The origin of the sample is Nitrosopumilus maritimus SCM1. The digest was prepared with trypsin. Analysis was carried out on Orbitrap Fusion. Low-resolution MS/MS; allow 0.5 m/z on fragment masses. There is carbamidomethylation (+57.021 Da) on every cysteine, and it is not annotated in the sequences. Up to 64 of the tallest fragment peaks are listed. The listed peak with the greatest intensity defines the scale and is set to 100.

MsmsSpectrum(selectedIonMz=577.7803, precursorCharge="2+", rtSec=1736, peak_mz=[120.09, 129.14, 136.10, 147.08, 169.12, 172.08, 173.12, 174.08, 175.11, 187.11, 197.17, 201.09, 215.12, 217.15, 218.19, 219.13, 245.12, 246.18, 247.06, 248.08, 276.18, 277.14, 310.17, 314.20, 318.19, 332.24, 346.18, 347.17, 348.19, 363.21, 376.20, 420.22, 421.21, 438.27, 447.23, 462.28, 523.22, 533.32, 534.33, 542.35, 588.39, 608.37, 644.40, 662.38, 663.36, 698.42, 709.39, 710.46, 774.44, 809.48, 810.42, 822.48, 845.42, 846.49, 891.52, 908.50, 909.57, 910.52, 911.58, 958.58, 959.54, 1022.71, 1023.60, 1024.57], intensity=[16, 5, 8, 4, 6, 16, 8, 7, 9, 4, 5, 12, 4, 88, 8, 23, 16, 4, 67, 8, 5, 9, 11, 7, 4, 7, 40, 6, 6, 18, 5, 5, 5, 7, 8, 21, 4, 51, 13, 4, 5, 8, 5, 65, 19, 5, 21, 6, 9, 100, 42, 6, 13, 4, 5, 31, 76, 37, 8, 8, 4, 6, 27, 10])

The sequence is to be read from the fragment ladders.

Precursor m/z 577.7803, charge 2+, neutral mass 1153.546 Da.

Reading from the C-terminal end, the y series starts at water plus a proton (19.018):
y1 175.11: +156.09 = R
y2 276.18: +101.07 = T
y3 363.21: +87.03 = S
y4 462.28: +99.07 = V
y5 533.32: +71.04 = A
y6 662.38: +129.06 = E
y7 809.48: +147.10 = F
y8 908.50: +99.02 = V
y9 1023.60: +115.10 = D
Last y ion to MH+: 130.95 = M

Take a proton (1.007) as the start and read the b series from the N-terminus:
b2 247.06: +246.05 = possibly D + M, or F + V, or M(+15.99) + V (order not shown)
b3 346.18: +99.12 = V

The peptide comes out as MDVFEAVSTR, calculated mass 1153.544 Da.

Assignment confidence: 0.99
Explained peaks:
175.11	y1+
276.18	y2+
363.21	y3+
462.28	y4+
533.32	y5+
662.38	y6+
809.48	y7+
908.50	y8+
1023.60	y9+
247.06	b2+
346.18	b3+
644.40	y6-H2O+
891.52	y8-NH3+
774.44	b7-H2O+
219.13	a2+
318.19	a3+
120.09	immonium F
534.33	y5+ isotope
663.36	y6+ isotope
810.42	y7+ isotope
1024.57	y9+ isotope